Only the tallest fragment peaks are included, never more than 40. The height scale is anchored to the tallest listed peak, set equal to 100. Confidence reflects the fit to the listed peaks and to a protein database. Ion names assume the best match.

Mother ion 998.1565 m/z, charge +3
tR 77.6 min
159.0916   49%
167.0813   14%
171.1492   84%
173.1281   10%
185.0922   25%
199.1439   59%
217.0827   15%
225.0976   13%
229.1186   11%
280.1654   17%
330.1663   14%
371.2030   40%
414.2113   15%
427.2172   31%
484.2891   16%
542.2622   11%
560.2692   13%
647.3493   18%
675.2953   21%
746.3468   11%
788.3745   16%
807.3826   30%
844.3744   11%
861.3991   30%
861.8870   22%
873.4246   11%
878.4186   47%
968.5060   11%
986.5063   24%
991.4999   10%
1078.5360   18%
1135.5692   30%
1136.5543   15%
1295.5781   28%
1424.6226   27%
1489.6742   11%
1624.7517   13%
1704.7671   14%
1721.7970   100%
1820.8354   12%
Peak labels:
159.0916	imm. W
167.0813	int(PS-H2O)
171.1492	a2
185.0922	int(PS)
199.1439	b2
217.0827	int(DT)
225.0976	int(HS)
229.1186	int(LD)
330.1663	int(LDT)
371.2030	y3
414.2113	int(NLW)
427.2172	int(PSIE)
484.2891	y4
647.3493	y5
807.3826	y6
861.3991	y15 2+
873.4246	b9
878.4186	y7
968.5060	b10-H2O
986.5063	b10
991.4999	y8
1078.5360	y9
1135.5692	y10
1295.5781	y11
1424.6226	y12
1624.7517	y14
1704.7671	y15-NH3
1721.7970	y15
1820.8354	y16
Candidate sequences: {"VVLDTGSSNLWVPSIEC(cam)GSIAC(cam)YLHSK": "99%"}
Modifications: carbamidomethylation on C17 and carbamidomethylation on C22
Formula: C131H206N34O42S2
Monoisotopic mass: 2991.4470 Da
Intensity explained: 84%
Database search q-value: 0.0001
Protein's organism: Madurella mycetomatis
Observed mass: 2991.448 Da
Residues whose order the peaks leave open: L3-N9, S14-I15, H25-K27

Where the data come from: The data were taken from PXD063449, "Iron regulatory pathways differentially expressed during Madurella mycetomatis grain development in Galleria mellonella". Organism of origin: Madurella mycetomatis. The proteins underwent trypsin digestion. Instrument: Q Exactive, HCD.